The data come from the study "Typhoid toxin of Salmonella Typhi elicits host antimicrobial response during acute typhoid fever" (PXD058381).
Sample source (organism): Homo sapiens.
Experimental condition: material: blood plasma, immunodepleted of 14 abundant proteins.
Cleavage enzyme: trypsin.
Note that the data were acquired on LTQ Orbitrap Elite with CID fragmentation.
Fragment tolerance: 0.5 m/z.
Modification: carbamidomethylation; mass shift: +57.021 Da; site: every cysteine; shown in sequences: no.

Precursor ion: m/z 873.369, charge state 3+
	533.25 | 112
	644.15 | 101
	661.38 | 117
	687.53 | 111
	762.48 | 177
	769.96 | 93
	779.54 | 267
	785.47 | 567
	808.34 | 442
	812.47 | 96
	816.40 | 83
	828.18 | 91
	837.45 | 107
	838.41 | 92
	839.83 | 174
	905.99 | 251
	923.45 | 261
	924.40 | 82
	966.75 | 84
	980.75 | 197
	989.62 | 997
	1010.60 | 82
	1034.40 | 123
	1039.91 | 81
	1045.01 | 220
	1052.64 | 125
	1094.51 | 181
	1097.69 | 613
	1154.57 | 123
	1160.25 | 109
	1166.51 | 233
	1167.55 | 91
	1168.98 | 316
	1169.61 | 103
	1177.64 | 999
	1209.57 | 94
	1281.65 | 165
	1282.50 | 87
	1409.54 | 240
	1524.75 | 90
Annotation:
| m/z | ion |
|---|---|
| 533.25 | y4 |
| 661.38 | y5 |
| 808.34 | y6 |
| 923.45 | y7 |
| 1052.64 | y8 |
| 1166.51 | y9 |
| 1281.65 | y10 |
| 1409.54 | y11 |
| 1524.75 | y12 |
| 812.47 | y13²⁺ |
| 989.62 | y16²⁺ |
| 1097.69 | y18²⁺ |
| 1177.64 | y19²⁺ |
| 785.47 | y19³⁺ |
| 1094.51 | b9 |
| 1209.57 | b10 |
| 905.99 | b15²⁺ |
| 1045.01 | y17-H2O²⁺ |
| 1034.40 | y8-H2O or b17-H2O²⁺ |
| 1168.98 | y19-H2O²⁺ or y19-NH3²⁺ |
| 924.40 | y7 iso1 |
| 1167.55 | y9 iso1 |
| 1282.50 | y10 iso1 |
Top candidate: TYCSEPEKVDKDNEDFQES[+27.9949]NR
Conf.: 85%
Molecular formula: C107H160N30O45S; Theoretical neutral mass: 2617.0875 Da; Cleavages seen: 13 of 20; Protein: Ceruloplasmin (CP, P00450); Location: 238-258; Organism: Homo sapiens